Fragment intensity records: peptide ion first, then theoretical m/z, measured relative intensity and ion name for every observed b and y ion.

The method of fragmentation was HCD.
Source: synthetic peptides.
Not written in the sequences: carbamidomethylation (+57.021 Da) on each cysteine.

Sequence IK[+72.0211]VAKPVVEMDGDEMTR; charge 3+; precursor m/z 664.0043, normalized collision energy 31
175.12 559 y1
204.11 5 y3 2+
276.17 138 y2
306.71 7 b5 2+
314.21 964 b2
354.65 12 y6 2+
355.23 101 b6 2+
404.77 244 b7 2+
407.21 134 y3
412.17 21 y7 2+
413.28 316 b3
454.30 97 b8 2+
477.69 25 y8 2+
484.31 234 b4
518.82 150 b9 2+
536.25 382 y4
542.21 5 y9 2+
612.41 65 b5
641.86 332 b11 2+
651.28 168 y5
689.80 302 y12 2+
708.30 919 y6
709.46 25 b6
727.88 94 b13 2+
753.85 165 y13 2+
789.37 141 y14 2+
792.40 5 b14 2+
808.53 160 b7
823.33 999 y7
838.90 309 y15 2+
907.60 54 b8
938.96 203 y16 2+
954.37 692 y8
1036.64 95 b9
1083.41 511 y9
1182.48 287 y10
1281.54 16 y11
1339.73 8 b12
1378.60 517 y12
1506.69 18 y13
1577.73 14 y14

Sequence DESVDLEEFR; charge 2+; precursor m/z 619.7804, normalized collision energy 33
175.12 208 y1
245.08 461 b2
322.19 183 y2
332.11 156 b3
451.23 131 y3
546.20 16 b5
580.27 223 y4
693.36 404 y5
808.38 999 y6
907.45 289 y7
994.48 501 y8

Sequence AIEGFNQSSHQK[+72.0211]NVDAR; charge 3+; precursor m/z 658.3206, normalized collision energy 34
175.12 299 y1
185.13 436 b2
246.16 999 y2
361.18 123 y3
460.25 107 y4
607.30 218 y10 2+
728.35 241 y12 2+
774.41 166 y6
830.40 334 y14 2+
894.92 390 y15 2+
902.47 286 y7
1039.53 250 y8
1126.56 150 y9
1213.59 269 y10